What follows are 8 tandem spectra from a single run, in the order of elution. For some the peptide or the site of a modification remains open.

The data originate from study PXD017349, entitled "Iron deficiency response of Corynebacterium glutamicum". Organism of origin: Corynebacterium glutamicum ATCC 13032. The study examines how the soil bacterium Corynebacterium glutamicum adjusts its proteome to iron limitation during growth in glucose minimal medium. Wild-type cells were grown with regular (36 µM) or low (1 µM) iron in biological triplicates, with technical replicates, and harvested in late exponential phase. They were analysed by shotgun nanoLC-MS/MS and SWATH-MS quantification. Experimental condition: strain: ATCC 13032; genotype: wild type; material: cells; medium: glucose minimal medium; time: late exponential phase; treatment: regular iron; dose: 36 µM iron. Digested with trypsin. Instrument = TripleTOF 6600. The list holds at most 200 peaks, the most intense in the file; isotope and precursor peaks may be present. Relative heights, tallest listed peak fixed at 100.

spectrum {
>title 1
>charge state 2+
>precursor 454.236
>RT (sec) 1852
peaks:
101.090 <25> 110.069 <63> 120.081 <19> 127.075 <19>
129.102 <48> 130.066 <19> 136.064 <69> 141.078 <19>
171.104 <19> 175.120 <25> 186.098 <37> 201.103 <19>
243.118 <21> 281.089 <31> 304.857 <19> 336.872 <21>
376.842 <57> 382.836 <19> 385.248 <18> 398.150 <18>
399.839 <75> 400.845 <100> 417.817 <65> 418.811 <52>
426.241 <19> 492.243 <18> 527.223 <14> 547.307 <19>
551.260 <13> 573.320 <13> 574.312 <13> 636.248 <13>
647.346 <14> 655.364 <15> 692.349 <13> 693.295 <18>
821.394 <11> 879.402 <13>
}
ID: unassigned
Neutral mass: 906.457 Da

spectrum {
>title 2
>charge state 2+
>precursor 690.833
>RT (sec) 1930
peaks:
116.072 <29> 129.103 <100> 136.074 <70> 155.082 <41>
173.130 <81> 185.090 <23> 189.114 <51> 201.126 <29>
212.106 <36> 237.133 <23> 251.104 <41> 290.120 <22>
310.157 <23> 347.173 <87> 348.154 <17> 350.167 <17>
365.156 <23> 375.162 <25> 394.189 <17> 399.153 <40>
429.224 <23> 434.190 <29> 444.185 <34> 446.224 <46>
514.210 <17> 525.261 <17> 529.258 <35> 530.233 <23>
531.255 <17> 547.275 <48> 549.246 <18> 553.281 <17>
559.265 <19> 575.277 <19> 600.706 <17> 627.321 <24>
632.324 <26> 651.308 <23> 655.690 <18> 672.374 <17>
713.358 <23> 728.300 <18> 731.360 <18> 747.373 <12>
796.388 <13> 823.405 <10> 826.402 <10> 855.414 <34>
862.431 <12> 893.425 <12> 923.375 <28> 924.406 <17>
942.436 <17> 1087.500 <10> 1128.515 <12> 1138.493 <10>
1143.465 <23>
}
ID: unidentified
Neutral mass: 1379.651 Da

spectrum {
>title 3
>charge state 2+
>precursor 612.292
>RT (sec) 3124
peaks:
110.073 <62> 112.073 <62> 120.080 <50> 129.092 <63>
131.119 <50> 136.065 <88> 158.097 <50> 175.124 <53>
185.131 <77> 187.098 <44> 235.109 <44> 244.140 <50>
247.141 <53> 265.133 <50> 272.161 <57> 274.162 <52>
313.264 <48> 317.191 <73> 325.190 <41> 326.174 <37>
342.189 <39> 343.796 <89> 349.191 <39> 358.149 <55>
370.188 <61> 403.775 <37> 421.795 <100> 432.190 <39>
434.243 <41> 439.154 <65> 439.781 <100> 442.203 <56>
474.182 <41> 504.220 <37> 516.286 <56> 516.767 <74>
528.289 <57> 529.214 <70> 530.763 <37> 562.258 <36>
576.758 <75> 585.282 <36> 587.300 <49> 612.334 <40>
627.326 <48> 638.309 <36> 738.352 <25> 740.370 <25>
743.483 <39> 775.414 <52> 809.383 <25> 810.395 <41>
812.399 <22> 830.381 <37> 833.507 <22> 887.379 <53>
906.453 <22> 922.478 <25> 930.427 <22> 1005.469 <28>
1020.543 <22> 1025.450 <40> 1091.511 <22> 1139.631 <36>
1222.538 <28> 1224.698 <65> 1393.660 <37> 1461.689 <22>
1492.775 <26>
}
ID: none found
Neutral mass: 1222.569 Da

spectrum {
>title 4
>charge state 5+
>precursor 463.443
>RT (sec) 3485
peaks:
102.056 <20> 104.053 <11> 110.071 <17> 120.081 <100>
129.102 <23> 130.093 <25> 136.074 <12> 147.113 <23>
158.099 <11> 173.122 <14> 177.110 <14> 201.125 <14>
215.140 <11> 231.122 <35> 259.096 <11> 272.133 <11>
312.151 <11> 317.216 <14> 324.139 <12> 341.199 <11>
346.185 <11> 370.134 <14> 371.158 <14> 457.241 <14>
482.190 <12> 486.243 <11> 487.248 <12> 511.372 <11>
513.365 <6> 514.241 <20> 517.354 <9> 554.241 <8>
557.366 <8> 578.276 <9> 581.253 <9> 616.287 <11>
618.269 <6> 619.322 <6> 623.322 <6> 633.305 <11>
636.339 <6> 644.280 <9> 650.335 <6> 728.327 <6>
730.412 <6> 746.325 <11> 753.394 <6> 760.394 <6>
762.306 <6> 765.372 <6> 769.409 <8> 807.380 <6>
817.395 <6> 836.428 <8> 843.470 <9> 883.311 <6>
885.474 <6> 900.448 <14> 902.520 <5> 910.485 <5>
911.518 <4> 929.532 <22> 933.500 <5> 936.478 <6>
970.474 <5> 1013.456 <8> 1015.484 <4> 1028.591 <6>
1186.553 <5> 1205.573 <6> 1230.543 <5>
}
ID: DRGQGFEEEIAKHEGISIVAK, probability 40% or another sequence or form, probability 60%
Neutral mass: 2312.179 Da
Ion assignments:
  110.071 imm H
  120.081 imm F
  129.102 y1-H2O
  147.113 y1
  201.125 y2-NH3
  272.133 b2
  317.216 y3
  514.241 b5
  581.253 b10++
  644.280 b6-NH3

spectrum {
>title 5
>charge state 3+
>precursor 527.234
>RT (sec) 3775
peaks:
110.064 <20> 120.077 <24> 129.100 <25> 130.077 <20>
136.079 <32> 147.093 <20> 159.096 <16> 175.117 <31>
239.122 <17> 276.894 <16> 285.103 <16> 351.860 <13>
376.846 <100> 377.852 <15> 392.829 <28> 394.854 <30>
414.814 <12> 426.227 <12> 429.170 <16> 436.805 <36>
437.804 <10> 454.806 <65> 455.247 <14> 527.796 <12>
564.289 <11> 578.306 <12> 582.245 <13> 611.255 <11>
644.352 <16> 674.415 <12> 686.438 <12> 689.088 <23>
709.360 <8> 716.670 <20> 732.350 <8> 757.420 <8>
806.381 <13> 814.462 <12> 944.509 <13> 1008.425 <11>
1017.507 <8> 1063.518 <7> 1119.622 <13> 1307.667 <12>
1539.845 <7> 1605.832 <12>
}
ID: MARIEWMVGEDNE, probability 55% or another sequence or form, probability 45%
Neutral mass: 1578.680 Da
Ion assignments:
  455.247 b4-NH3
  1017.507 b8

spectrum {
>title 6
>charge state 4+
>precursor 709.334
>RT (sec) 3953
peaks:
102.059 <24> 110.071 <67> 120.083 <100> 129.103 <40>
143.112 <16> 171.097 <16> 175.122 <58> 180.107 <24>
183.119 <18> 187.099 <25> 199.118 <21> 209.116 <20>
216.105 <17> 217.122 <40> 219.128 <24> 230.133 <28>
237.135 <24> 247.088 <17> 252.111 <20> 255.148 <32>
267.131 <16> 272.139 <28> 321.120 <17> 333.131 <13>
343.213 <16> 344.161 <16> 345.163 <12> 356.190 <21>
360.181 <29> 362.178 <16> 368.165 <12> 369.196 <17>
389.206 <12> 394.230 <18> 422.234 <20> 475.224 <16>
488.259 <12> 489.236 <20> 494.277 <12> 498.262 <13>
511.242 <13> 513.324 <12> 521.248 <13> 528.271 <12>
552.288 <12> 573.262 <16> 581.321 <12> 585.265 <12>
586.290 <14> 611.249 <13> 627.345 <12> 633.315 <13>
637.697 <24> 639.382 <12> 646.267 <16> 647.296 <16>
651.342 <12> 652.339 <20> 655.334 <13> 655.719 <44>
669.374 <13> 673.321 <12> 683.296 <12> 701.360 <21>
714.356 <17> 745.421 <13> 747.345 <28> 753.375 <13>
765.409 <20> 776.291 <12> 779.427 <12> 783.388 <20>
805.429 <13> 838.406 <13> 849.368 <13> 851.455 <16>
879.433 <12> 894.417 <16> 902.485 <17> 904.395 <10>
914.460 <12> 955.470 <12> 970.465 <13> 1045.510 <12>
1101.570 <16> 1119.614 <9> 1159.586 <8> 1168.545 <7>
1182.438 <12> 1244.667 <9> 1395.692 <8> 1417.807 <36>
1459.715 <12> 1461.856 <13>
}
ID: AVGGHVMLAHQSYGQFEQFTGMDAPR, probability 60% or another sequence or form, probability 40%
Neutral mass: 2833.307 Da
Ion assignments:
  110.071 imm H
  120.083 imm F
  175.122 y1
  252.111 int(GGH)
  255.148 y2-NH3
  343.213 y3
  586.290 b12-NH3++
  652.339 b7
  747.345 y7
  765.409 b8
  894.417 y8
  1101.570 b11

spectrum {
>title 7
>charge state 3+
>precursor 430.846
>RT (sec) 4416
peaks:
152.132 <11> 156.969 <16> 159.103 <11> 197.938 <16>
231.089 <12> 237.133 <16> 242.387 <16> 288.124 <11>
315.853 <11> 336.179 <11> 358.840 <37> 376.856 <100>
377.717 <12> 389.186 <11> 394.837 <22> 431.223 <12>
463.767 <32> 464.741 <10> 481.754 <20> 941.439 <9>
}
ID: no reliable match
Neutral mass: 1289.516 Da

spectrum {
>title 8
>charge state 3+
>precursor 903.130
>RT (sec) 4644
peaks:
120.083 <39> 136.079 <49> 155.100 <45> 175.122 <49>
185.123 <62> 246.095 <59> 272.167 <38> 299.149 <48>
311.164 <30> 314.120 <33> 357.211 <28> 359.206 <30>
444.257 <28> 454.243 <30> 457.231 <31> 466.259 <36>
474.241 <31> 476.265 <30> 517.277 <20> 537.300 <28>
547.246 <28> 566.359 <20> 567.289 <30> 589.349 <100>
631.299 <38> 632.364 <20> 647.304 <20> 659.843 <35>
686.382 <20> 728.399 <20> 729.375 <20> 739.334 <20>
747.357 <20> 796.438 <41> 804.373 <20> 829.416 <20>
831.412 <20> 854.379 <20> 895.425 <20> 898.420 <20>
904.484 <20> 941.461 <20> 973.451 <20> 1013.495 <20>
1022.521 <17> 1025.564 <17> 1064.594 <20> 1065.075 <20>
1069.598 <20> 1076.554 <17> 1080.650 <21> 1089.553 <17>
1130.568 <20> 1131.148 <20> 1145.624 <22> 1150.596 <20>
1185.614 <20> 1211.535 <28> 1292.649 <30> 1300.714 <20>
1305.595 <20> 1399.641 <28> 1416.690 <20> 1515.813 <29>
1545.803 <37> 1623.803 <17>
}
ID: unidentified
Neutral mass: 2706.368 Da